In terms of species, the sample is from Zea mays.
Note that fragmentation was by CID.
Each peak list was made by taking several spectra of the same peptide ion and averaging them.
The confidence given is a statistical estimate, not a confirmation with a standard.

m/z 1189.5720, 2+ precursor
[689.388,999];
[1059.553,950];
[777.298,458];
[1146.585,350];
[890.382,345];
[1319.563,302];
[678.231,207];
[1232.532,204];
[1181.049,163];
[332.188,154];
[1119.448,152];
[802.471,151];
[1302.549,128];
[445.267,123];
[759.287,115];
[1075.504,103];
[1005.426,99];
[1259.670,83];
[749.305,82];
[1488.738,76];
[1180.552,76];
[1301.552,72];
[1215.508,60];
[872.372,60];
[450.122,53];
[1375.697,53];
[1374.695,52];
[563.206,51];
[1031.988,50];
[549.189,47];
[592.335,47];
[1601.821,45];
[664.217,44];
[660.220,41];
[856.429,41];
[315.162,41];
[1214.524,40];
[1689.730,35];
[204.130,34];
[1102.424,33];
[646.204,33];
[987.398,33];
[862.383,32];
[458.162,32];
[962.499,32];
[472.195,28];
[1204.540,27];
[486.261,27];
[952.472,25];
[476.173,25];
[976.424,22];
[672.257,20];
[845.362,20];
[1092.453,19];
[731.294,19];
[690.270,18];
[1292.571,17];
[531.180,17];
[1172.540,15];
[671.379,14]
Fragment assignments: 204.130 [y2 +GK]; 332.188 [y3 +Q]; 445.267 [y4 +L]; 592.335 [y5 +F]; 689.388 [y6 +P]; 802.471 [y7 +L]; 962.499 [y8 +C[Carbamidomethyl]]; 1059.553 [y9 +P]; 1146.585 [y10 +S]; 1259.670 [y11 +L]; 1374.695 [y12 +D]; 1488.738 [y13 +N]; 1601.821 [y14 +L]; 1031.988 [y18^2]; 1075.504 [y19^2 +S]; 476.173 [b4]; 563.206 [b5 +S]; 678.231 [b6 +D]; 777.298 [b7 +V]; 890.382 [b8 +L]; 1119.448 [b10 +ND]; 1232.532 [b11 +L]; 1319.563 [b12 +S]; 1689.730 [b15 +PC[Carbamidomethyl]L]; 315.162 [y3-17]; 458.162 [b4-18]; 660.220 [b6-18]; 759.287 [b7-18]; 872.372 [b8-18]; 987.398 [b9-17]; 1102.424 [b10-17]; 1214.524 [b11-18]; 1215.508 [b11-17]; 1301.552 [b12-18]; 1302.549 [b12-17]; 749.305 [a7]; 862.383 [a8]; 1204.540 [a11]; 1180.552 [precursor-18^2]; 1181.049 [precursor-17^2]; 450.122 [int SC[Carbamidomethyl]SD]; 486.261 [int PFLQ]; 1375.697 [y12 13C]
Interpretation: DISC[Carbamidomethyl]SDVLNDLSPC[Carbamidomethyl]LPFLQGK, 0.99
Calculated monoisotopic mass: 2377.1294 Da | Residues the ladder does not order: D1-I2, G20-K21